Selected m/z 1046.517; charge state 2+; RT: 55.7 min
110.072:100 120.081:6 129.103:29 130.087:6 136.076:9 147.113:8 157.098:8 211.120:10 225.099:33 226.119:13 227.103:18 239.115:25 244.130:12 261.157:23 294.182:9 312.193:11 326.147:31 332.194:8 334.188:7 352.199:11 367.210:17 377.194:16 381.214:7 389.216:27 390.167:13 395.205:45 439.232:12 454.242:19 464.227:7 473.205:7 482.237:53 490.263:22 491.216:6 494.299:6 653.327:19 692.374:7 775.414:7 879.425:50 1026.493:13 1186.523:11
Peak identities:
immonium H 110.072
immonium F 120.081
a1 129.103
y1-NH3 130.087
immonium Y 136.076
y1 147.113
b1 157.098
int TH-CO 211.120
int HS 225.099
int PE 227.103
int TH 239.115
y2-NH3 244.130
y2 261.157
int PLT-H2O 294.182
int PLT 312.193
int THS 326.147
y3 332.194
a3 367.210
b3-H2O 377.194
y4 389.216
int PEY 390.167
b3 395.205
a4 454.242
b4-H2O 464.227
b4 482.237
y5 490.263
int PEYT 491.216
y6 653.327
b6 692.374
b7-H2O 775.414
y8 879.425
y9 1026.493
y10 1186.523
Call: (+43.01)-ITHSPLTIC(+57.02)FPEYTGANK
Conf.: very strong, 99%
Explained intensity: 91%; Protein: Guanine nucleotide-binding protein G(i) subunit alpha-2 (GNAI2, P04899); Residues: 279-296; Species: Homo sapiens; Precursor neutral mass: 2091.019 Da; Order not shown by the fragments: T2-H3, P5-L6, T7-I8, P11-E12

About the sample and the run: Source species: Homo sapiens. Sample conditions: clinical group: histologically normal; time: adult; material: CD4+ T cells; extract: basic reversed-phase peptide fractionation; method: basic reversed-phase fractionation, LTQ Orbitrap Velos; fraction: 01. Enzyme used for proteolysis: trypsin. Frag. method: HCD.